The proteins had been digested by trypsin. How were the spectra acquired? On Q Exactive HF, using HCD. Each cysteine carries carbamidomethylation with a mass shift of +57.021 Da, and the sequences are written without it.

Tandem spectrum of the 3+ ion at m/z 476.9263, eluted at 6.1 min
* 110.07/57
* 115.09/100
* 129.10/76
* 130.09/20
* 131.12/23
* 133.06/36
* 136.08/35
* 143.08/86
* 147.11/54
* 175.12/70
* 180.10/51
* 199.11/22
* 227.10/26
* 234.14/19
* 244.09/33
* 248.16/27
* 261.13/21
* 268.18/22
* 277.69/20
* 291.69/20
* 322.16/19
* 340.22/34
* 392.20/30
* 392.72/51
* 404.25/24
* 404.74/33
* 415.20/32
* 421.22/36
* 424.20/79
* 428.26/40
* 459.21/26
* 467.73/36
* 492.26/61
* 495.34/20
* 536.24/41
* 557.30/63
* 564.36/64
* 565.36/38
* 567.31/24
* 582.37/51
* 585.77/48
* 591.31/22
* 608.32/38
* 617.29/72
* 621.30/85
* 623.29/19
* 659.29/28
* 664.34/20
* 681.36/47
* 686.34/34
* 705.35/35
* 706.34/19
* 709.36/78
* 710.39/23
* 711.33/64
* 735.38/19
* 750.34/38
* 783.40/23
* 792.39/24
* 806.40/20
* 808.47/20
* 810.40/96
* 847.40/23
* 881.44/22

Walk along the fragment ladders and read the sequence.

Taking the precursor at m/z 476.9263 with its charge of 3+, we get a neutral mass of 1427.757 Da.

y ions in order from the C-terminus, measured from water plus a proton (19.018):
y1 175.12: +156.10 = R
y2 322.16: +147.04 = M(+15.99)
y3 421.22: +99.06 = V
y4 492.26: +71.04 = A
y5 621.30: +129.04 = E
y6 750.34: +129.04 = E
y7 847.40: +97.06 = P
What is left from the last y ion to MH+: 581.36 = a gap of unknown composition

Reading from the N-terminal end, the b series starts at a proton (1.007):
b ion 495.34: +494.33 = a gap of unknown composition
b ion 582.37: +87.03 = S
b ion 808.47: +226.10 = maybe E + P; order not shown

Reading, N- to C-terminus: <gap 494.33>SPEEAVM(+15.99)R (unresolved stretches are given as masses).

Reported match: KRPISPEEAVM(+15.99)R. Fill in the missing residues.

KRPI accounts for the 494.33 gap (calc. 494.333).
The whole peptide comes to 1427.755 Da, against 1427.757 measured.

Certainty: very high, 99%
Ion assignments: 621.30 is y5, 424.20 is y7++, 175.12 is y1, 564.36 is b5-H2O, 557.30 is y5-CH4SO, 492.26 is y4, 582.37 is b5, 428.26 is y4-CH4SO, 750.34 is y6, 467.73 is y8++, 421.22 is y3, 686.34 is y6-CH4SO, 340.22 is b6++, 404.74 is b7++, 415.20 is y7-H2O++, 392.20 is y7-CH4SO++, 459.21 is y8-NH3++, 847.40 is y7, 783.40 is y7-CH4SO, 268.18 is b2-NH3, 495.34 is b4, 808.47 is b7, 291.69 is b5++, 322.16 is y2
Looks chimeric with: AAENYGVTK, 2+, precursor 476.74. Ions: 143.08 is b2, 147.11 is y1, 248.16 is y2, 404.25 is y4, 567.31 is y5, 681.36 is y6, 810.40 is y7, 881.44 is y8